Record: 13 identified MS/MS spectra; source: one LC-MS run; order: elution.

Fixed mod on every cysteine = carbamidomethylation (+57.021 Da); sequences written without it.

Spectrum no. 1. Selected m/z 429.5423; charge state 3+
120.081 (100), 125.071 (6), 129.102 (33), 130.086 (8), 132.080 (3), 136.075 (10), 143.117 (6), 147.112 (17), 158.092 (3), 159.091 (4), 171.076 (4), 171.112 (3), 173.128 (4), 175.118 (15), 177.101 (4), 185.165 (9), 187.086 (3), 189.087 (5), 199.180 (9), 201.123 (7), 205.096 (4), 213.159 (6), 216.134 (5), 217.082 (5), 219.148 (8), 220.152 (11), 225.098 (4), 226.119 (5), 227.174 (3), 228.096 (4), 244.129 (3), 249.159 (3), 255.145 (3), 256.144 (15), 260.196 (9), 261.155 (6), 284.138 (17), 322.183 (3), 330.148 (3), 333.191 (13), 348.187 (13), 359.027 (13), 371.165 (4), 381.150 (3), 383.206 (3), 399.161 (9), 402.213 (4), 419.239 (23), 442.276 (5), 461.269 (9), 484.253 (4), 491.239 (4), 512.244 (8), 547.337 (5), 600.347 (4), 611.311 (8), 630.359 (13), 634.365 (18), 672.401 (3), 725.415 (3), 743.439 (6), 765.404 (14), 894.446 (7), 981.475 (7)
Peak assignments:
y(1)+ 175.118
y(2)+ 322.183
y(3)+ 419.239
y(4)+ 547.337
y(5)+ 634.365
y(6)+ 765.404
y(6)++ 383.206
y(7)+ 894.446
y(8)+ 981.475
y(8)++ 491.239
b(2)+ 205.096
y(1)-NH3+ 158.092
y(3)-NH3+ 402.213
b(2)-H2O+ 187.086
a(2)+ 177.101
imm. F 120.081
Proposed sequence: FGTSEMSKPFR 0.99
Further peaks fit a co-eluting peptide: SSSHIVLVISNK [z=3] - y(1)+ 147.112, y(2)+ 261.155, y(3)+ 348.187, b(4)+ 399.161, y(4)+ 461.269, b(5)+ 512.244, b(6)+ 611.311

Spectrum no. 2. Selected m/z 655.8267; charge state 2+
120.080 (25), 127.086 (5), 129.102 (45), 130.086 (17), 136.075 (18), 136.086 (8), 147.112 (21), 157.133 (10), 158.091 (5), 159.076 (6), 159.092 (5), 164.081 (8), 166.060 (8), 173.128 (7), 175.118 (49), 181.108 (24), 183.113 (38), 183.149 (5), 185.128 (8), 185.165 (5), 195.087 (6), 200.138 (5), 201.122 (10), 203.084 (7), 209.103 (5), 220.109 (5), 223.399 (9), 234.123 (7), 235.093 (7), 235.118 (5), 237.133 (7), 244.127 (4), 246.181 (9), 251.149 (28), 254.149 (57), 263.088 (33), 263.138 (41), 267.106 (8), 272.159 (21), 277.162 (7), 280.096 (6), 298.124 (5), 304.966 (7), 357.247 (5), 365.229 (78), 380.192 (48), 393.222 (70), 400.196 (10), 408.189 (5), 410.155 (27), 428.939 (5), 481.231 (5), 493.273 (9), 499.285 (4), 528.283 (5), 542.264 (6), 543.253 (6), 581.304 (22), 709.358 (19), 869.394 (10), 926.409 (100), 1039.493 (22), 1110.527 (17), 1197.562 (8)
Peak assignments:
y(1)+ 175.118
y(5)+ 581.304
y(6)+ 709.358
y(7)+ 869.394
y(8)+ 926.409
y(9)+ 1039.493
y(10)+ 1110.527
y(11)+ 1197.562
b(2)+ 201.122
b(3)+ 272.159
y(1)-NH3+ 158.091
b(2)-H2O+ 183.113
b(3)-H2O+ 254.149
a(2)+ 173.128
imm. Y 136.075
Proposed sequence: LSALGCQSGYVR 0.99

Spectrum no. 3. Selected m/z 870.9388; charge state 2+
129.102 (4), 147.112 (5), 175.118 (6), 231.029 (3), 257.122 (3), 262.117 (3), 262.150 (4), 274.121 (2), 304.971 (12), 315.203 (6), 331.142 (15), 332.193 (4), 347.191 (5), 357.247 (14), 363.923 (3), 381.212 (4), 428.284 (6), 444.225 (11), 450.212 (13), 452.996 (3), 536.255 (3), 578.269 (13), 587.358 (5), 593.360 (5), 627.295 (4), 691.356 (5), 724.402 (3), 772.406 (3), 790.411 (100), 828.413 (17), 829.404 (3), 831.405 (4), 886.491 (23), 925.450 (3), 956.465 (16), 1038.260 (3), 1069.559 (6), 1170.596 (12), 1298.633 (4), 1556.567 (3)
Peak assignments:
y(1)+ 175.118
y(2)+ 262.150
y(4)+ 450.212
y(5)+ 578.269
y(6)+ 691.356
y(7)+ 828.413
y(8)+ 956.465
y(9)+ 1069.559
y(10)+ 1170.596
Proposed sequence: ISNQQTLQHLQGMSR 0.99

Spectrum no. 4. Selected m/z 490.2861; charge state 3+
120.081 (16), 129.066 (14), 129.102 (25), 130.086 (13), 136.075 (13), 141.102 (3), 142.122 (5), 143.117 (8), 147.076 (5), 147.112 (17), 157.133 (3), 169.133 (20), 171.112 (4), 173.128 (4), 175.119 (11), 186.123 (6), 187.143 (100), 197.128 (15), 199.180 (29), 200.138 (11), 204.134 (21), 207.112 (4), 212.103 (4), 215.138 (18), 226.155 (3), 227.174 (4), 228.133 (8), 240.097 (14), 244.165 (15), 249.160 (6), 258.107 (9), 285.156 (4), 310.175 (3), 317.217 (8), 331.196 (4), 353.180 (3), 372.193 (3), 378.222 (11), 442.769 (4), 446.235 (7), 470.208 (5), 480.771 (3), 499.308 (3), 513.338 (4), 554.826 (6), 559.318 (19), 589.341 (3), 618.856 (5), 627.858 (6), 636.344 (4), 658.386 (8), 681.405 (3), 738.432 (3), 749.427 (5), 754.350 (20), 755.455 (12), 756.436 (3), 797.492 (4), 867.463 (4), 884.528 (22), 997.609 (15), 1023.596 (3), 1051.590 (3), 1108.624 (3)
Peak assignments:
y(1)+ 147.112
y(2)+ 204.134
y(3)+ 317.217
y(5)+ 513.338
y(7)+ 797.492
y(8)+ 884.528
y(8)++ 442.769
y(9)+ 997.609
y(9)++ 499.308
y(11)++ 627.858
b(2)+ 215.138
y(1)-H2O+ 129.102
y(1)-NH3+ 130.086
y(2)-H2O+ 186.123
y(10)-NH3++ 554.826
y(11)-H2O++ 618.856
b(2)-H2O+ 197.128
a(2)+ 187.143
int. LG-CO 143.117
int. LG 171.112
int. EQ-H2O 240.097
int. EQ 258.107
Proposed sequence: TLEQLSQRPVLGK 0.99

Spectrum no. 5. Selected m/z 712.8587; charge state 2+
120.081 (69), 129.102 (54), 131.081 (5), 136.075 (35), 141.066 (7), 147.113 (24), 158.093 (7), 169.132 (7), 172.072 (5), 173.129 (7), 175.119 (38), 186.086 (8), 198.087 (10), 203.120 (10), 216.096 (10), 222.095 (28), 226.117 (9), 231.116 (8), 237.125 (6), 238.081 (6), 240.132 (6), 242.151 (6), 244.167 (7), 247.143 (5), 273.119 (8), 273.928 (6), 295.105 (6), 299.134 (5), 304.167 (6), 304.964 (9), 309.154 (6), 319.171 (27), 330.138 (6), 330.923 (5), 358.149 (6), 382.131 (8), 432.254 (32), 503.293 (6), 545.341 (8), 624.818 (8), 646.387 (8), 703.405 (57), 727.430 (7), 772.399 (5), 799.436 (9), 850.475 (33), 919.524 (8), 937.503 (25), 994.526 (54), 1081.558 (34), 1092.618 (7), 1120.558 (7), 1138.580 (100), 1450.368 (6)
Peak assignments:
y(1)+ 175.119
y(3)+ 319.171
y(4)+ 432.254
y(5)+ 545.341
y(6)+ 646.387
y(7)+ 703.405
y(8)+ 850.475
y(9)+ 937.503
y(10)+ 994.526
y(11)+ 1081.558
y(12)+ 1138.580
y(1)-NH3+ 158.093
y(12)-H2O+ 1120.558
y(13)-H2O++ 624.818
b(2)-H2O+ 141.066
a(2)+ 131.081
int. QG 186.086
int. SQ-H2O 198.087
int. SQ 216.096
int. SQG 273.119
int. QGSG 330.138
imm. F 120.081
Proposed sequence: ASQGSGSFGTILGSR 0.99

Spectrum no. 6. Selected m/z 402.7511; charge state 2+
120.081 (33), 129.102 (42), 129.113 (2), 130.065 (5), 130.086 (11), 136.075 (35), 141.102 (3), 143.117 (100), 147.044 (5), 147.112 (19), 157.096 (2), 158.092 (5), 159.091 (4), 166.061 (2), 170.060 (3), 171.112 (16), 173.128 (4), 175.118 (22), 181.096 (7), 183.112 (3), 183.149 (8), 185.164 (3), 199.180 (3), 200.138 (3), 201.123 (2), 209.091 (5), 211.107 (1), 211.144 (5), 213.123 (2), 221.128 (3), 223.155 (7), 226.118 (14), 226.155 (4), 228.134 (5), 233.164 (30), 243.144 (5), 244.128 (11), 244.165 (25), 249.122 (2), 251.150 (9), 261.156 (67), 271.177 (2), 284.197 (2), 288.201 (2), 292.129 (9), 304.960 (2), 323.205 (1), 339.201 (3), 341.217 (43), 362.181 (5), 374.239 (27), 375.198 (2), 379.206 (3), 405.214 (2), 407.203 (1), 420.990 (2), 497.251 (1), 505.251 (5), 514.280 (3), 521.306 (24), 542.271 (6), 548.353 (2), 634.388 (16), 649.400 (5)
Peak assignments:
y(1)+ 147.112
y(2)+ 261.156
y(3)+ 374.239
y(4)+ 521.306
y(5)+ 634.388
b(2)+ 171.112
b(3)+ 284.197
y(1)-H2O+ 129.102
y(1)-NH3+ 130.086
y(2)-H2O+ 243.144
y(2)-NH3+ 244.128
a(2)+ 143.117
int. LN-CO 200.138
int. LN 228.134
imm. F 120.081
Proposed sequence: GILFLNK 0.95

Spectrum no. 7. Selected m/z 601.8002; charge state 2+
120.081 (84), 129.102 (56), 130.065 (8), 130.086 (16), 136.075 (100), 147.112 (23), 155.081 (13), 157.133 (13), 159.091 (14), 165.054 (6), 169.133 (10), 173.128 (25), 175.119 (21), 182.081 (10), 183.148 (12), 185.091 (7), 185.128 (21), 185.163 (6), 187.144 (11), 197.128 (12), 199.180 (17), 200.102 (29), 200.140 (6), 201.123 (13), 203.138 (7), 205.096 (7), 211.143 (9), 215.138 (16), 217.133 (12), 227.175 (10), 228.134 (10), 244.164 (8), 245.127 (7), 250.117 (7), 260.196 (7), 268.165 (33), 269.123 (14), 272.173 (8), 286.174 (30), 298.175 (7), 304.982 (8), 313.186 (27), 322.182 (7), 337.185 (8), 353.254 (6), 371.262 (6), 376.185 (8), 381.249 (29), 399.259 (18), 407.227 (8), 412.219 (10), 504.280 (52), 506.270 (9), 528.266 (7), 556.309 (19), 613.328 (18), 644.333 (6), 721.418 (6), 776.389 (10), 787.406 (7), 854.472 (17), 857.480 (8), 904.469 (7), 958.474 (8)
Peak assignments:
y(1)+ 147.112
y(3)+ 407.227
y(4)+ 504.280
y(6)+ 787.406
y(8)+ 958.474
y(9)++ 528.266
b(2)+ 245.127
y(1)-H2O+ 129.102
y(1)-NH3+ 130.086
a(2)+ 217.133
int. PGN 269.123
imm. F 120.081
imm. Y 136.075
imm. W 159.091
Proposed sequence: FPGNPWPPYK 0.99

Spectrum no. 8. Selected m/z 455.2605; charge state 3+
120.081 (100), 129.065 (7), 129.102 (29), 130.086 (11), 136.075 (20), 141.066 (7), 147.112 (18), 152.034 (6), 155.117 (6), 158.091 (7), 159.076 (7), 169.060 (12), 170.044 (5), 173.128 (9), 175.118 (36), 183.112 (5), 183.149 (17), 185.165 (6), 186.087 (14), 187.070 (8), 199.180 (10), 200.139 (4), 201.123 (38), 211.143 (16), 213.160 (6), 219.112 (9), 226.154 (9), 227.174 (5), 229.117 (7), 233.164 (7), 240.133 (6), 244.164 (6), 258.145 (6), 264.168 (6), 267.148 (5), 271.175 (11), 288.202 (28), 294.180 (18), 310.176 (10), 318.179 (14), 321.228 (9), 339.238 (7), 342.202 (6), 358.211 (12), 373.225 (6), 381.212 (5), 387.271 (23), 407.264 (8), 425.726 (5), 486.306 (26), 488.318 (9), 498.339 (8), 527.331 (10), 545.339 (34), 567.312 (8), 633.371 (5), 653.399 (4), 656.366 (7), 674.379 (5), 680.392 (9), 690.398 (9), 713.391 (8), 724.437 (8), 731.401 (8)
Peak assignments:
y(1)+ 175.118
y(2)+ 288.202
y(3)+ 387.271
y(4)+ 488.318
y(5)+ 545.339
y(6)+ 674.379
y(7)+ 731.401
b(2)+ 226.154
b(3)+ 339.238
b(4)+ 486.306
b(5)+ 633.371
b(6)+ 690.398
y(1)-NH3+ 158.091
y(2)-NH3+ 271.175
y(5)-H2O+ 527.331
y(5)-H2O++ 264.168
y(6)-H2O+ 656.366
y(7)-H2O+ 713.391
b(3)-H2O+ 321.228
int. GT-H2O 141.066
int. GT 159.076
int. GE-H2O 169.060
int. TV-CO 173.128
int. TV-H2O 183.112
int. PL-CO 183.149
int. VL-CO 185.165
int. GE 187.070
int. TV 201.123
int. PL 211.143
int. VL 213.160
int. GTV-H2O 240.133
int. GTV 258.145
int. PLF 358.211
imm. F 120.081
Proposed sequence: KPLFFGEGTVLR 0.99

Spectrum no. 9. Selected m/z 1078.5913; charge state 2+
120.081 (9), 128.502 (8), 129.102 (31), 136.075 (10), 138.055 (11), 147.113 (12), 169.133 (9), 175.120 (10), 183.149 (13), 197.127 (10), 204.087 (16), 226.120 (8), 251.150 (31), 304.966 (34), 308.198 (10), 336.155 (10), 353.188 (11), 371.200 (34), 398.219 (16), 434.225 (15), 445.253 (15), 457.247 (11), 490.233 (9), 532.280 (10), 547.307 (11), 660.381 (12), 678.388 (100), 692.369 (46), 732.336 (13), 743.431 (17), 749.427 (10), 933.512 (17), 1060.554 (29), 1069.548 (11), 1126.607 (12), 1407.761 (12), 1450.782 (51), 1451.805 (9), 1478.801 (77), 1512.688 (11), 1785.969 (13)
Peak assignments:
y(1)+ 147.113
y(3)+ 371.200
y(6)+ 678.388
y(7)+ 749.427
y(10)+ 1126.607
b(6)+ 692.369
b(8)+ 933.512
b(12)+ 1407.761
b(13)+ 1478.801
b(16)+ 1785.969
y(1)-H2O+ 129.102
y(3)-H2O+ 353.188
y(6)-H2O+ 660.381
a(2)+ 197.127
int. LH 251.150
int. PPL 308.198
int. YTA 336.155
int. PPLH 445.253
imm. Y 136.075
Proposed sequence: (-17.03)-QLVRPDQLPIYTAPPLHSK 0.90

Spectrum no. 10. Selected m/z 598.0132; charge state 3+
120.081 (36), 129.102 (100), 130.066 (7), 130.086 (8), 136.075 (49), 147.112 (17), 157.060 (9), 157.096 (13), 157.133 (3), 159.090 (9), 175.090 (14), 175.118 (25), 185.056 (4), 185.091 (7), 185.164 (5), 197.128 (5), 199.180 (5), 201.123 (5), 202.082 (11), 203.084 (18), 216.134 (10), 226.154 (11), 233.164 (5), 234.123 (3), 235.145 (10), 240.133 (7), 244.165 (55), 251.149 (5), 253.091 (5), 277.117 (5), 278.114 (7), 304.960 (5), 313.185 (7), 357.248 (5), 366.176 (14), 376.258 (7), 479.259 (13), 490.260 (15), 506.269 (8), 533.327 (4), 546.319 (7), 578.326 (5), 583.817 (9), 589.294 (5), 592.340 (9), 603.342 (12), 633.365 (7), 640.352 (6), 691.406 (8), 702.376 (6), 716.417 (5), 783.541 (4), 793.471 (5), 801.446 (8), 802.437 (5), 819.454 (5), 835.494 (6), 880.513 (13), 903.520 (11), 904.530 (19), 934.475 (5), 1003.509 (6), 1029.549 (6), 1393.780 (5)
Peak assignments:
y(1)+ 147.112
y(2)+ 244.165
y(3)+ 357.248
y(7)+ 835.494
b(2)+ 157.096
y(1)-NH3+ 130.086
a(2)+ 129.102
a(3)+ 226.154
precursor-NH3+++ 592.340
int. PSK 313.185
int. IDH 366.176
int. IDHL 479.259
int. PSKFE 589.294
int. PSKFEL 702.376
imm. F 120.081
Proposed sequence: GVPSKFELVIDHLIPK 0.90

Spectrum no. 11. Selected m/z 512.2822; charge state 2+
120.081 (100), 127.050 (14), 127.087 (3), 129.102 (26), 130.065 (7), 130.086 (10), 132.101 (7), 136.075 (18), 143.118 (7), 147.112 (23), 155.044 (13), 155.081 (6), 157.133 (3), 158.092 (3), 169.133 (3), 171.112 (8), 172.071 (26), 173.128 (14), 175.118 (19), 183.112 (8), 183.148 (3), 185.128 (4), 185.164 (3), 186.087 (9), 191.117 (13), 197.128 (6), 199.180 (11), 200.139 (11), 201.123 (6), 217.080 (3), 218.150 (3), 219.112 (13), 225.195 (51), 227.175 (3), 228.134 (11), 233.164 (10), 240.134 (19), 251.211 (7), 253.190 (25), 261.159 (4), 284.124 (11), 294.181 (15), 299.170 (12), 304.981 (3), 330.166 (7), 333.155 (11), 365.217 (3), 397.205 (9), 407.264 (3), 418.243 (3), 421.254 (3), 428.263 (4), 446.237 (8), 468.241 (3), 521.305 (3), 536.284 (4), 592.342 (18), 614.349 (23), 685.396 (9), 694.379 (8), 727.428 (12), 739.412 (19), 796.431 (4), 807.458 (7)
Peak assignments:
y(1)+ 147.112
y(2)+ 294.181
y(3)+ 407.264
y(4)+ 521.305
y(4)++ 261.159
y(5)+ 592.342
y(6)+ 739.412
b(2)+ 172.071
y(1)-H2O+ 129.102
y(1)-NH3+ 130.086
y(7)-NH3++ 418.243
b(2)-NH3+ 155.044
int. ANL 299.170
int. FAN 333.155
int. NIFA 446.237
imm. F 120.081
Proposed sequence: GNIFANLFK 0.99

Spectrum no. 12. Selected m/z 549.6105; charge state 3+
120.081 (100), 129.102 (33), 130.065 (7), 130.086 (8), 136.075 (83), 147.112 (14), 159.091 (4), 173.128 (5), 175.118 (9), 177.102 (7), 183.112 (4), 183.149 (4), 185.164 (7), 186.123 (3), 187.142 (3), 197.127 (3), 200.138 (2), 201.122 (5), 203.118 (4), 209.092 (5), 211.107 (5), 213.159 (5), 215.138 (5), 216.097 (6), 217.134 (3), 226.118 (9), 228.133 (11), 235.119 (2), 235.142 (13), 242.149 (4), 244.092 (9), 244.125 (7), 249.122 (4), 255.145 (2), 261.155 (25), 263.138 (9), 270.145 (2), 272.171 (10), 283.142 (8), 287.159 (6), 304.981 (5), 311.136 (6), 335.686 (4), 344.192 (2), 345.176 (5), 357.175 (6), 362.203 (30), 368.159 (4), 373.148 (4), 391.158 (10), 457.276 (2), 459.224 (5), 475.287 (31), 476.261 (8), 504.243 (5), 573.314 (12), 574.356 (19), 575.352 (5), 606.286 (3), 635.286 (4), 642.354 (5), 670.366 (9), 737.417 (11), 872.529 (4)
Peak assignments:
y(1)+ 147.112
y(2)+ 261.155
y(3)+ 362.203
y(4)+ 475.287
y(5)+ 574.356
y(6)+ 737.417
b(2)+ 228.133
b(3)+ 357.175
b(4)+ 504.243
b(5)+ 635.286
y(1)-H2O+ 129.102
y(1)-NH3+ 130.086
y(2)-NH3+ 244.125
y(3)-H2O+ 344.192
y(3)-NH3+ 345.176
y(4)-H2O+ 457.276
b(2)-NH3+ 211.107
a(2)+ 200.138
int. VI-CO 185.164
int. IT-CO 187.142
int. IT-H2O 197.127
int. VI 213.159
int. IT 215.138
int. TN 216.097
int. YV-CO 235.142
int. NE 244.092
int. YV 263.138
int. FY-CO 283.142
int. FY 311.136
int. GFY 368.159
int. NEF-H2O 373.148
int. NEF 391.158
imm. F 120.081
imm. Y 136.075
Proposed sequence: LNEFMAGFYVITNK 0.99

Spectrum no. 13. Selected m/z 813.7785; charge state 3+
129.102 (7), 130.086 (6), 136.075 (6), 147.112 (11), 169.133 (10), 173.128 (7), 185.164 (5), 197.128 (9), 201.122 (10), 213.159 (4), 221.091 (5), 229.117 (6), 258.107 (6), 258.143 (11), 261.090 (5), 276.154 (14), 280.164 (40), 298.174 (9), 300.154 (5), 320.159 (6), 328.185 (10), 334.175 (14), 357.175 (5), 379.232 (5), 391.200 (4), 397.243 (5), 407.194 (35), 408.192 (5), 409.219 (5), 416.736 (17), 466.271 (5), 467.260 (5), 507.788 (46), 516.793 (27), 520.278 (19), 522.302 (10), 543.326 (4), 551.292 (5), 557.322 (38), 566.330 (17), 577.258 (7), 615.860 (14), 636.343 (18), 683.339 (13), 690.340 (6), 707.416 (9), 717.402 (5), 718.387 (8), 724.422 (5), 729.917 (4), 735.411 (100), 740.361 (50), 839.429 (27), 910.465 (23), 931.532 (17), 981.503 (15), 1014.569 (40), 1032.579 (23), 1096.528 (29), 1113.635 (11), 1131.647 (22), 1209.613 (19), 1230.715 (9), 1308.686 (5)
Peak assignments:
y(1)+ 147.112
y(2)+ 276.154
y(3)+ 407.194
y(4)+ 520.278
y(5)+ 683.339
y(6)+ 740.361
y(7)+ 839.429
y(8)+ 910.465
y(9)+ 981.503
y(10)+ 1096.528
y(11)+ 1209.613
y(12)+ 1308.686
b(4)+ 409.219
b(5)+ 522.302
b(6)+ 636.343
b(7)+ 735.411
b(8)++ 416.736
b(9)+ 931.532
b(9)++ 466.271
b(10)+ 1032.579
b(10)++ 516.793
b(11)+ 1131.647
b(11)++ 566.330
b(12)+ 1230.715
b(12)++ 615.860
b(14)++ 729.917
y(1)-H2O+ 129.102
y(1)-NH3+ 130.086
y(2)-H2O+ 258.143
b(7)-H2O+ 717.402
b(7)-NH3+ 718.387
b(10)-H2O+ 1014.569
b(10)-H2O++ 507.788
b(11)-H2O+ 1113.635
b(11)-H2O++ 557.322
a(7)+ 707.416
int. VP-CO 169.133
int. LS-CO 173.128
int. VL-CO 185.164
int. VP 197.128
int. LS 201.122
int. VL 213.159
int. GY 221.091
int. LD 229.117
int. DAA 258.107
int. ME 261.090
int. PVT-H2O 280.164
int. PVT 298.174
int. LDA 300.154
int. VGY 320.159
int. VLD 328.185
int. GYI 334.175
int. DAAV 357.175
int. VPVT 397.243
int. YIM 408.192
imm. Y 136.075
Proposed sequence: ALSHLNVPVTVVLDAAVGYIMEK 0.99

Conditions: The biological source of the sample is Mus musculus. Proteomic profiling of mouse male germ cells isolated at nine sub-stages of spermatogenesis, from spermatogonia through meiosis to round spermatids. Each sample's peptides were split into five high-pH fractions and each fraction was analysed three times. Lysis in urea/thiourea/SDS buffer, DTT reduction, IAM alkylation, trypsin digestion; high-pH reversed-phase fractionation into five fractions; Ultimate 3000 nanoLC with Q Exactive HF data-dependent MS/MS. Conditions of this sample: material: male germ cells; fraction: fraction 5. Digestion enzyme: trypsin. The measurements used Q Exactive HF as the mass spectrometer and HCD for fragmentation.